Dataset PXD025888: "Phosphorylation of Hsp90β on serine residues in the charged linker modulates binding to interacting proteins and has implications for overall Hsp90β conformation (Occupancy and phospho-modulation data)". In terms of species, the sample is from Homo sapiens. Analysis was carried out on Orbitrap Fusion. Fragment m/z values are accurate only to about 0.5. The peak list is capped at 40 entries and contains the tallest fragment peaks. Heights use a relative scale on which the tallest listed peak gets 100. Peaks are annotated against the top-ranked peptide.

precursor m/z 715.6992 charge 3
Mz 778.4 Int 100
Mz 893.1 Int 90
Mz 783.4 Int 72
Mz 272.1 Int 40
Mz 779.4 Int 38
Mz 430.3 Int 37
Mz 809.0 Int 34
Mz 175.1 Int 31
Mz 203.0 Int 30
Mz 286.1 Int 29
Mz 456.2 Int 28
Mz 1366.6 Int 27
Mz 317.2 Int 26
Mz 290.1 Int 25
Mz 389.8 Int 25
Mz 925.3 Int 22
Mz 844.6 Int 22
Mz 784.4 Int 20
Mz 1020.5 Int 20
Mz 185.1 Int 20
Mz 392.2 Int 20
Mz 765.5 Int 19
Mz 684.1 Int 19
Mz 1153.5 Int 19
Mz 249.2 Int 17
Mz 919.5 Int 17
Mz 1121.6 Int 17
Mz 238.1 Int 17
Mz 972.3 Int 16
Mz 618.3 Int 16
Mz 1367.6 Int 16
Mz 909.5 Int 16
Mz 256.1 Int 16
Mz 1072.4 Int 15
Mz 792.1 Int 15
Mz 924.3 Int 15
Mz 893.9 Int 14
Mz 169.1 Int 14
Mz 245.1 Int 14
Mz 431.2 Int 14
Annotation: 893.1 [y17^2]; 783.4 [y7]; 272.1 [y2]; 809.0 [y15^2]; 175.1 [a2]; 203.0 [b2]; 456.2 [y13^3]; 1366.6 [y13]; 290.1 [b3]; 844.6 [y16^2]; 784.4 [y7 iso1]; 1020.5 [y9]; 185.1 [y1]; 392.2 [y7^2]; 765.5 [y14^2 or y7-18]; 684.1 [y13^2]; 919.5 [y8]; 1121.6 [y10]; 972.3 [y19^2 or b20-18^2]; 1367.6 [y13 iso1]
Interpretation: MASAPASYGSTTTK(+8.01)PMGLLSR(+10.01) [confident]
Molecular formula: C78[13C]12H151N19[15N]6O30S2
Monoisotopic mass: 2144.0725 Da
Precursor error: +1.5 ppm
Bonds covered: 12 of 20
Protein: Sec1 family domain-containing protein 1 (SCFD1, Q8WVM8)
Residues: 502-522
Neutral mass: 2144.076 Da